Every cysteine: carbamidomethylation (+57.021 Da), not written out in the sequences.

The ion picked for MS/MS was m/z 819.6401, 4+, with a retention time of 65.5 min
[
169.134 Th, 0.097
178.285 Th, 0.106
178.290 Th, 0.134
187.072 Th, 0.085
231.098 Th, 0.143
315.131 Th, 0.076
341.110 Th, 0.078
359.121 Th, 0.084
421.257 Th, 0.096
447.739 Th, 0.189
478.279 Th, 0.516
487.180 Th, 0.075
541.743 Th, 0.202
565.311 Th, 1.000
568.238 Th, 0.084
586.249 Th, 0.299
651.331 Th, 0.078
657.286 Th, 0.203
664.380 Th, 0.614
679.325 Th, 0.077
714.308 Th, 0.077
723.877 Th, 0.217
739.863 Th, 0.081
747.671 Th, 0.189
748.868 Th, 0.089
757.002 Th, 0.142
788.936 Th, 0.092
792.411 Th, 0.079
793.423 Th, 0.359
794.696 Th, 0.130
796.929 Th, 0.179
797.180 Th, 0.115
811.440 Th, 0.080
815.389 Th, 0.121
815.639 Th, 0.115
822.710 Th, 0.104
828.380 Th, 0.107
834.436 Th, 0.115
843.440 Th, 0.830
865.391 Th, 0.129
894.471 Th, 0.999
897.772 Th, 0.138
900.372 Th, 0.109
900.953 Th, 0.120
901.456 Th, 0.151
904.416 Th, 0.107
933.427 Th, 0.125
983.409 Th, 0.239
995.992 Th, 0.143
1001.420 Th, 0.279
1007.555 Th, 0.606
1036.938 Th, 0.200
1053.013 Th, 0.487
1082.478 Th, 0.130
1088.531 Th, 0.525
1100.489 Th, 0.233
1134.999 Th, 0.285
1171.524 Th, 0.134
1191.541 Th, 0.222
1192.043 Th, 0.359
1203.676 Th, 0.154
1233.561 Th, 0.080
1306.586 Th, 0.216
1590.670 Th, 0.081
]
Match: GDGEQVAGGETVANW(kyn)DPHTM(ox)PVITEVSGFVR (0.85); else something unlisted (0.15)
Elemental formula: C140H215N39O50S
Explained intensity: 81%
Cleavages seen: 20 of 30
Protein's organism: Escherichia coli
Order not shown by the fragments: G1-E4, G9-E10, P17-M20, P21-V22, F29-R31
Peak assignments:
[
169.134 Th, 0.097 ?
178.285 Th, 0.106 ?
178.290 Th, 0.134 ?
187.072 Th, 0.085 int. GE
231.098 Th, 0.143 int. ET
315.131 Th, 0.076 int. GEQ
341.110 Th, 0.078 b4-H2O
359.121 Th, 0.084 b4
421.257 Th, 0.096 y3
447.739 Th, 0.189 y8^2+
478.279 Th, 0.516 y4
487.180 Th, 0.075 b5
541.743 Th, 0.202 ?
565.311 Th, 1.000 y5
568.238 Th, 0.084 b6-H2O
586.249 Th, 0.299 b6
651.331 Th, 0.078 ?
657.286 Th, 0.203 b7
664.380 Th, 0.614 y6
679.325 Th, 0.077 int. PHTM(ox)PV
714.308 Th, 0.077 b8
723.877 Th, 0.217 ?
739.863 Th, 0.081 ?
747.671 Th, 0.189 ?
748.868 Th, 0.089 ?
757.002 Th, 0.142 ?
788.936 Th, 0.092 ?
792.411 Th, 0.079 ?
793.423 Th, 0.359 y7
794.696 Th, 0.130 ?
796.929 Th, 0.179 ?
797.180 Th, 0.115 ?
811.440 Th, 0.080 y15-CH4SO^2+
815.389 Th, 0.121 p-NH3^4+
815.639 Th, 0.115 p-NH3^4+ iso1
822.710 Th, 0.104 ?
828.380 Th, 0.107 ?
834.436 Th, 0.115 y15-H2O^2+
843.440 Th, 0.830 y15^2+
865.391 Th, 0.129 ?
894.471 Th, 0.999 y8
897.772 Th, 0.138 ?
900.372 Th, 0.109 b10
900.953 Th, 0.120 y16^2+
901.456 Th, 0.151 y16^2+ iso1
904.416 Th, 0.107 ?
933.427 Th, 0.125 ?
983.409 Th, 0.239 b11-H2O
995.992 Th, 0.143 y17^2+
1001.420 Th, 0.279 b11
1007.555 Th, 0.606 y9
1036.938 Th, 0.200 b20^2+
1053.013 Th, 0.487 y18^2+
1082.478 Th, 0.130 b12-H2O
1088.531 Th, 0.525 y19^2+
1100.489 Th, 0.233 b12
1134.999 Th, 0.285 b22^2+
1171.524 Th, 0.134 b13
1191.541 Th, 0.222 b23^2+
1192.043 Th, 0.359 b23^2+ iso1
1203.676 Th, 0.154 y11
1233.561 Th, 0.080 b24-NH3^2+
1306.586 Th, 0.216 b25^2+
1590.670 Th, 0.081 b16
]

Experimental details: Organism of origin: Escherichia coli. The sample: fraction: peptide SEC fraction 7. The proteins underwent trypsin digestion. Setup: Orbitrap Fusion Lumos, HCD.